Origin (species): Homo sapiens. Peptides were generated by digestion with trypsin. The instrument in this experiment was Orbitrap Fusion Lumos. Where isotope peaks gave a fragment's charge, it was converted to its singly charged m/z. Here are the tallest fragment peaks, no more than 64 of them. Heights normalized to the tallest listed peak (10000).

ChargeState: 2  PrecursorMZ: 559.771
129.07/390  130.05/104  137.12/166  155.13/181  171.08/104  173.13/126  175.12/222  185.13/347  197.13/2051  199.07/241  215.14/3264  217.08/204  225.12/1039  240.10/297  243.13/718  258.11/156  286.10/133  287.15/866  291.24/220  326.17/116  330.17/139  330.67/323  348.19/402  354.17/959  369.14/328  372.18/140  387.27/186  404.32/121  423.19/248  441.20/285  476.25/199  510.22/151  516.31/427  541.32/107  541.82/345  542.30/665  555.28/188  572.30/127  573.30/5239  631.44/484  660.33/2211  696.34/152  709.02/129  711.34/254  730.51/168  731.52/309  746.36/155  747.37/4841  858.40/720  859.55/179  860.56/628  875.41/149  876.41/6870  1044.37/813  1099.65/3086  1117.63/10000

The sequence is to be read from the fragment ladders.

The precursor ion (m/z 559.771, charge 2+) has a neutral mass of 1117.527 Da.

In the y series, reading runs from the C-terminus and begins at water plus a proton (19.018):
y1 185.13: +166.11 = R(+10.01)
y2 348.19: +163.06 = Y
y3 476.25: +128.06 = Q
y4 573.30: +97.05 = P
y5 660.33: +87.03 = S
y6 747.37: +87.04 = S
y7 876.41: +129.04 = E
From the final y ion to the full peptide (MH+): 242.12 = possibly E + L/I, or K + N

b series, reading in from the N-terminus, initial value a proton (1.007):
b2 243.13: +242.12 = possibly E + L/I, or K + N
b3 372.18: +129.05 = E

That gives [242.12 Da]ESSPQYR[Label:13C(6)15N(4)]; these steps do not settle the rest.

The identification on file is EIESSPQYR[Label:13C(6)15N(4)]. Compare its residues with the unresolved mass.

- EI: calculated 242.127, observed 242.12
Total: 1117.528 Da calculated, 1117.527 Da from the precursor.

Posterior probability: 0.99
Annotation: y1 = 185.13, int. ES-H2O = 199.07, a2 = 215.14, int. ES = 217.08, b2-H2O = 225.12, b2 = 243.13, y4++ = 287.15, int. IES = 330.17, y5++ = 330.67, y2 = 348.19, b3-H2O = 354.17, b3 = 372.18, b4-H2O = 441.20, y3 = 476.25, y4 = 573.30, y5 = 660.33, y6 = 747.37, y7-H2O = 858.40, y7 = 876.41